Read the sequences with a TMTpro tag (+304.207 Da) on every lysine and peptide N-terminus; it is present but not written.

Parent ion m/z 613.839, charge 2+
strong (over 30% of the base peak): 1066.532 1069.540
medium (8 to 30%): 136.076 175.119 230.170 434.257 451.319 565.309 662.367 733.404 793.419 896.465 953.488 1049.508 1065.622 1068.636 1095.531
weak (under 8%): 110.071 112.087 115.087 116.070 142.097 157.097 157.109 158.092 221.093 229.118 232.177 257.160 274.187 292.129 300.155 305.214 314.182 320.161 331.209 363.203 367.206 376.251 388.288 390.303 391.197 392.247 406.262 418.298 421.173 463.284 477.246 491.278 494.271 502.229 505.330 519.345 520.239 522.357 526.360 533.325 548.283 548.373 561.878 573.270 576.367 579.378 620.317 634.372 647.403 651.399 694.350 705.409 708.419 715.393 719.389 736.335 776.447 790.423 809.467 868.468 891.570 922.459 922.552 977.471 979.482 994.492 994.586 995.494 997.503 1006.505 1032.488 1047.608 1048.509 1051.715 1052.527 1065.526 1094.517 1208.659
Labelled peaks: 112.087 Imm-R-NH3, 136.076 Imm-Y, 157.109 y1-H2O, 158.092 y1-NH3, 175.119 y1, 257.160 y2-NH3, 274.187 y2, 292.129 internal AYG, 300.155 internal VEA, 305.214 cleaved tag, 314.182 y3-NH3, 320.161 internal YGV, 331.209 y3, 391.197 internal AYGV, 406.262 a1, 421.173 internal EAYG, 434.257 b1, 477.246 y4-NH3, 494.271 y4, 505.330 a2, 533.325 b2, 548.283 y5-NH3, 565.309 y5, 634.372 a3, 662.367 b3, 694.350 y6, 705.409 a4, 715.393 b4-H2O, 733.404 b4, 793.419 y7, 868.468 a5, 896.465 b5, 953.488 b6
Interpretation: EVEAYGVR (almost certain, 99%)
Modified residues: only the fixed ones | Chemical formula: C48[13C]7H88N12[15N]2O17 | Calculated mass: 1225.6627 Da | Intensity explained: 42% | Cleavages seen: 7 of 7 | Protein: Mast cell protease-11 (Prss34, Q80UR4) | Organism: Mus musculus | Residues the ladder does not order: none

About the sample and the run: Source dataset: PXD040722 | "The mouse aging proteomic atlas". Sample species: Mus musculus. Proteomic atlas of aging across eight mouse tissues (aorta, brain, heart, kidney, liver, lung, gastrocnemius muscle, abdominal skin) from male mice aged 6, 15, 24 and 30 months, with 4 biological replicates per age. Whole-tissue lysates and, for five tissues, a low-soluble protein-enriched fraction were analysed with TMT16plex labelling, so each multiplexed run combines all ages. The sample: strain: C57BL/6J; genotype: wild type; mixed in run: ages 6, 15, 24 and 30 months. Proteolysis was carried out with trypsin. For these measurements the instrument was Orbitrap Fusion Lumos.